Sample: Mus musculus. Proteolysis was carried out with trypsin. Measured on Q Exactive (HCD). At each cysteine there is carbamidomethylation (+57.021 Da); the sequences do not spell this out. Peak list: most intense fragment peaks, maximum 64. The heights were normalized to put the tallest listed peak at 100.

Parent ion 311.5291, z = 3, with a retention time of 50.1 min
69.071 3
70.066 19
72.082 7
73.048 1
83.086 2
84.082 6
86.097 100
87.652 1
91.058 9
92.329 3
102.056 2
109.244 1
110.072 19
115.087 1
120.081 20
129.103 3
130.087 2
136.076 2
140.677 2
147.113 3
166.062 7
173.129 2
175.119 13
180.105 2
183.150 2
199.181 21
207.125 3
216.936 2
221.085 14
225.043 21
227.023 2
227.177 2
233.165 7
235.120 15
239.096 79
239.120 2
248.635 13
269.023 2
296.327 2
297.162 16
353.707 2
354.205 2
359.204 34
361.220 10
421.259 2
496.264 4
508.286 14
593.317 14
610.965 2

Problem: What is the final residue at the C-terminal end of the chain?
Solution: Arginine [R].

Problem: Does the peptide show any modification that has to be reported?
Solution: The answer is no.

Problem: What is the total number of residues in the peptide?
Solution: The peptide has 8 residues.

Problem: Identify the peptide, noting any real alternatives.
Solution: LILPHPSR (very high, 99%)

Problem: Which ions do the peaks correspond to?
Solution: immonium L/I at 86.097, y3 at 359.204, a2 at 199.181, immonium P at 70.066, immonium H at 110.072, y5++ at 297.162, internal-PH at 235.120, y5 at 593.317, y4++ at 248.635, y1 at 175.119, y4 at 496.264, internal-PH-CO at 207.125, b2 at 227.177, y6++ at 353.707, y3++ at 180.105

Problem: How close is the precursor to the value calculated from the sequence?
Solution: Theoretical m/z 311.5274; mass error +5.5 ppm.

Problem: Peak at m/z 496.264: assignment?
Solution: That peak, m/z 496.264, is y4: the last 4 residues (HPSR), charge 1+.

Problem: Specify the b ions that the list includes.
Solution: b2.

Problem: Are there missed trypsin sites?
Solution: Missed sites: 0.